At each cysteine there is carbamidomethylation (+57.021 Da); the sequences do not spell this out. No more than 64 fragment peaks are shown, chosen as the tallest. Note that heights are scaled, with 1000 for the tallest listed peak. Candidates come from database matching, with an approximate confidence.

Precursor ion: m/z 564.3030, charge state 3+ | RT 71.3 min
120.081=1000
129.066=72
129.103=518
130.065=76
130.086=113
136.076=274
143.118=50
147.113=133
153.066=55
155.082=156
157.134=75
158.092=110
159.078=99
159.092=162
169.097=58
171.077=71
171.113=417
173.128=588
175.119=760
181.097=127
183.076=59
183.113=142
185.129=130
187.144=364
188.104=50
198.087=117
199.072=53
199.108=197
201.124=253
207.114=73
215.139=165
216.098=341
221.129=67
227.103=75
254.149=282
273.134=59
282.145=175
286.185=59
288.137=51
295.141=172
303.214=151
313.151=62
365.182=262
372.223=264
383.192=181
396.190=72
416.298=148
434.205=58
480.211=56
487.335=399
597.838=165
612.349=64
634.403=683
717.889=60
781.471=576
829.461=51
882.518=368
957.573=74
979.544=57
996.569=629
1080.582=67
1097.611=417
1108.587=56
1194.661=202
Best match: (pyro)-QAVTNPTNTFFAIKR
Est. probability: 99%
Also possible: none found
Mods: cyclisation to pyroglutamate on the N-terminus
Formula: C77H119N21O22
Error: +2.0 ppm
Matched intensity: 76%
Bonds covered: 13 of 14
Neutral mass: 1689.887 Da
Annotated peaks:
  120.081 imm F
  143.118 int. AV-CO
  155.082 a2
  157.134 int. AI-CO
  158.092 y1-NH3
  171.113 int. AV
  173.128 int. VT-CO
  175.119 y1
  181.097 int. PT-H2O
  183.076 b2
  183.113 int. VT-H2O
  185.129 int. AI
  188.104 int. TN-CO
  198.087 int. TN-H2O
  199.108 int. PT
  201.124 int. VT
  216.098 int. TN
  254.149 a3
  282.145 b3
  286.185 y2-NH3
  295.141 int. FF
  303.214 y2
  313.151 int. TNP
  365.182 b4-H2O
  383.192 b4
  396.190 int. TFF
  416.298 y3
  480.211 b5-NH3
  487.335 y4
  597.838 y10++
  634.403 y5
  781.471 y6
  882.518 y7
  979.544 y8-NH3
  996.569 y8
  1080.582 y9-NH3
  1097.611 y9
  1194.661 y10

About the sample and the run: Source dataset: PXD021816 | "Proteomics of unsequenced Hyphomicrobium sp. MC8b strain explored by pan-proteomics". Sample origin: Hyphomicrobium sp. MC8b. Recorded for this sample: strain: MC8b; material: cells; medium: mineral minimal medium; time: exponential phase; genome: PRJEB40967. Protease used: trypsin. The mass spectrometer used for acquisition was Q Exactive HF.